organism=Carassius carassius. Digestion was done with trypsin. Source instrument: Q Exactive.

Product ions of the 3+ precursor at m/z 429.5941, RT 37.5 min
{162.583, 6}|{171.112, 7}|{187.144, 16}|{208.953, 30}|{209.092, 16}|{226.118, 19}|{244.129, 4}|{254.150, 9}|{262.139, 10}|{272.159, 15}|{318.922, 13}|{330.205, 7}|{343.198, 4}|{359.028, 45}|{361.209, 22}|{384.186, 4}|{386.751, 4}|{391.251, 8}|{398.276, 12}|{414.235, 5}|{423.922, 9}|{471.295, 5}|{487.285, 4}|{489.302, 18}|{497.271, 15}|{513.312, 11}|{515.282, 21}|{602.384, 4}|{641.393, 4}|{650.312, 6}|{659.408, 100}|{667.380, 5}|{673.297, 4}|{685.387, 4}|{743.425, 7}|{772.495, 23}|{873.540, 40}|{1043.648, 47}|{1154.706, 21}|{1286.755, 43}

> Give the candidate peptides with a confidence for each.
1. DKGITIGIKVDK (99%)

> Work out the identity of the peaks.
{"int(GI)": 171.112, "b2-18": 226.118, "b2": 244.129, "int(GIT-18)": 254.150, "y2": 262.139, "int(GIT)": 272.159, "y6^2+": 330.205, "b7^2+": 343.198, "y3": 361.209, "y7^2+": 386.751, "y11^3+": 391.251, "int(GIKV)": 398.276, "b4": 414.235, "precursor-17^3+": 423.922, "y4-18": 471.295, "a5": 487.285, "y4": 489.302, "b5-18": 497.271, "b5": 515.282, "y5": 602.384, "y6-18": 641.393, "y6": 659.408, "b7-18": 667.380, "b7": 685.387, "y7": 772.495, "y8": 873.540, "y10": 1043.648, "y11-17": 1154.706}